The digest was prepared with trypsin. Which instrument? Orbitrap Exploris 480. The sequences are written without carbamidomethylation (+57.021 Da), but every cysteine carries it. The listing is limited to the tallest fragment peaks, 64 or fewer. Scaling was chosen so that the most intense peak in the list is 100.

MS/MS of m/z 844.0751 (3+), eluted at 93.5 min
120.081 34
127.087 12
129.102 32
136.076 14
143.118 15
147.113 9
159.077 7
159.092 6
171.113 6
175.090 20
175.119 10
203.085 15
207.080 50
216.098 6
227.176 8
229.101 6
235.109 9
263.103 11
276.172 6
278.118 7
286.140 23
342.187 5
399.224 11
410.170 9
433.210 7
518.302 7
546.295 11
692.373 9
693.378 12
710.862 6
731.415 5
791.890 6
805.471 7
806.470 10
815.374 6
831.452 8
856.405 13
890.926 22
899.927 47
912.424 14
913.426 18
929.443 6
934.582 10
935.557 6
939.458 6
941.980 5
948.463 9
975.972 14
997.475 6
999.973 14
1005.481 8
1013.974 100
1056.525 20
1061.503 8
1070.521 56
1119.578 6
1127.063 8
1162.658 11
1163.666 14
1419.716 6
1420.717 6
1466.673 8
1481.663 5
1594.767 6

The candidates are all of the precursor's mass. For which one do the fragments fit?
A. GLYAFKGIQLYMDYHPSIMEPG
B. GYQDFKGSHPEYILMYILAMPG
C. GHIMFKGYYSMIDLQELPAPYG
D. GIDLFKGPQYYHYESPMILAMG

D, which is GIDLFKGPQYYHYESPMILAMG. b and y ion matches: 2 for A, 0 for B, 1 for C and 16 for D.

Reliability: very strong
Marked peaks: 1013.974 = b17++, 1070.521 = b18++, 207.080 = y2, 899.927 = b15++, 120.081 = Imm-F, 286.140 = b3, 890.926 = b15-H2O++, 175.090 = AM-CO internal, 143.118 = a2, 203.085 = AM internal, 136.076 = Imm-Y, 856.405 = b14++, 546.295 = b5, 399.224 = b4, 948.463 = y9, 1061.503 = b18-H2O++, 227.176 = IL internal, 1127.063 = b19++, 518.302 = a5, 278.118 = y3, 171.113 = b2, 229.101 = PM internal, 1119.578 = b10, 791.890 = b13++, 1420.717 = b12 isotope, 276.172 = FK internal, 1419.716 = b12, 939.458 = b16-H2O++, 731.415 = b7, 342.187 = PMI internal